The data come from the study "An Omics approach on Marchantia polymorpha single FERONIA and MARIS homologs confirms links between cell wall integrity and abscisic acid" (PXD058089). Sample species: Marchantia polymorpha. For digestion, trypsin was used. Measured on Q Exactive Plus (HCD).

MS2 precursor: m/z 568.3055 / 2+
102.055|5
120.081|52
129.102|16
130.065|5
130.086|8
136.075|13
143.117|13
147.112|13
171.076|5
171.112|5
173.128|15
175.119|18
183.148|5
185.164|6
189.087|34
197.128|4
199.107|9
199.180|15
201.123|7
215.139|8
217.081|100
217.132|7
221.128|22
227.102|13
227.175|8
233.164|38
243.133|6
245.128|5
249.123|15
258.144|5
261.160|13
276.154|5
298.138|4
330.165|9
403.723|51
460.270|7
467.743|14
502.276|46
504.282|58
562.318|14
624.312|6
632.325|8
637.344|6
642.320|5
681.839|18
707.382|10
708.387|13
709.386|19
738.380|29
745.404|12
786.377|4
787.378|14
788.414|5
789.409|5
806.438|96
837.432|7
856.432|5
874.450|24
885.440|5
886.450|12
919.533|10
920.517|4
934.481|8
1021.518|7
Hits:
1. SELPFTNSLK | near certain, 99%
PTMs: none
Calculated mass: 1134.5921 Da
Explained intensity: 50%
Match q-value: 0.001
Order taken from the database: S1-E2, T6-L9
Assigned peaks:
102.055|5 "immonium E"
120.081|52 "immonium F"
129.102|16 "y1-H2O"
130.065|5 "?"
130.086|8 "y1-NH3"
136.075|13 "?"
143.117|13 "?"
147.112|13 "y1"
171.076|5 "?"
171.112|5 "?"
173.128|15 "int SL-CO"
175.119|18 "?"
183.148|5 "?"
185.164|6 "?"
189.087|34 "a2"
197.128|4 "?"
199.107|9 "?"
199.180|15 "?"
201.123|7 "int SL"
215.139|8 "int EL-CO"
217.081|100 "b2"
217.132|7 "int PF-CO"
221.128|22 "int FT-CO"
227.102|13 "?"
227.175|8 "?"
233.164|38 "?"
243.133|6 "int EL"
245.128|5 "int PF"
249.123|15 "int FT"
258.144|5 "?"
261.160|13 "?"
276.154|5 "?"
298.138|4 "?"
330.165|9 "b3"
403.723|51 "y7²⁺"
460.270|7 "y8²⁺"
467.743|14 "?"
502.276|46 "?"
504.282|58 "?"
562.318|14 "y5"
624.312|6 "?"
632.325|8 "?"
637.344|6 "?"
642.320|5 "?"
681.839|18 "?"
707.382|10 "?"
708.387|13 "?"
709.386|19 "y6"
738.380|29 "?"
745.404|12 "?"
786.377|4 "?"
787.378|14 "?"
788.414|5 "?"
789.409|5 "y7-NH3"
806.438|96 "y7"
837.432|7 "?"
856.432|5 "?"
874.450|24 "?"
885.440|5 "?"
886.450|12 "?"
919.533|10 "?"
920.517|4 "?"
934.481|8 "?"
1021.518|7 "?"